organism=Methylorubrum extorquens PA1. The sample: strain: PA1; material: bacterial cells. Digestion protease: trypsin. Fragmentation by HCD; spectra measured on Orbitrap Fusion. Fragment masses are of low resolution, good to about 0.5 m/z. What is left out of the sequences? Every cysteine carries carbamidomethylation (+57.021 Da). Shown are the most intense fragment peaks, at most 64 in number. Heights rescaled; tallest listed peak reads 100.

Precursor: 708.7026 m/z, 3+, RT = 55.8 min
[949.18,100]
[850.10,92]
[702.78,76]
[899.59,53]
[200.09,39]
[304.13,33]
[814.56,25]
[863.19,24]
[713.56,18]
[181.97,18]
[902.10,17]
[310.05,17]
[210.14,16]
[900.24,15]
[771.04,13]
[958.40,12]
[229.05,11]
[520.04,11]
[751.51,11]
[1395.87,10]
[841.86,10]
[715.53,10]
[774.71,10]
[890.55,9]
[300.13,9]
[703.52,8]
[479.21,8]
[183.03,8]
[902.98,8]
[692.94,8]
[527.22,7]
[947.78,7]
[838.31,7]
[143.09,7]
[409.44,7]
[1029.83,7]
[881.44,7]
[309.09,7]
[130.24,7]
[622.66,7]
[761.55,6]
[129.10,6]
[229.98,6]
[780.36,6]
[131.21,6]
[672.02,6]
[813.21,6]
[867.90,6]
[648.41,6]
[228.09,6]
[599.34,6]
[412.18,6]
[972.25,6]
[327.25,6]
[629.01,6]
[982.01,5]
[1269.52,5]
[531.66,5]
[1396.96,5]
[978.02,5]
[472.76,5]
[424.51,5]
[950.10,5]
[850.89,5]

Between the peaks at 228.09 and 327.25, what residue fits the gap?
For a gap of 99.16, the match is valine (V), with residue mass 99.07.

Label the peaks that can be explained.
| m/z | ion |
|---|---|
| 304.13 | y2 |
| 1269.52 | y11 |
| 713.56 | y12²⁺ |
| 771.04 | y13²⁺ |
| 814.56 | y14²⁺ |
| 850.10 | y15²⁺ |
| 899.59 | y16²⁺ |
| 949.18 | y17²⁺ |
| 228.09 | b2 |
| 327.25 | b3 |
| 761.55 | b14²⁺ |
| 890.55 | y16-H2O²⁺ |
| 310.05 | b3-NH3 |
| 479.21 | b5-H2O |
| 902.10 | b17-H2O²⁺ |
| 200.09 | a2 |
| 210.14 | b2-H2O or y3²⁺ |
| 702.78 | precursor-H2O³⁺ |

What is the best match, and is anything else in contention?
QVVVASDRPPTELEALDER
Confidence: firm, 99%
Other possibilities: nothing close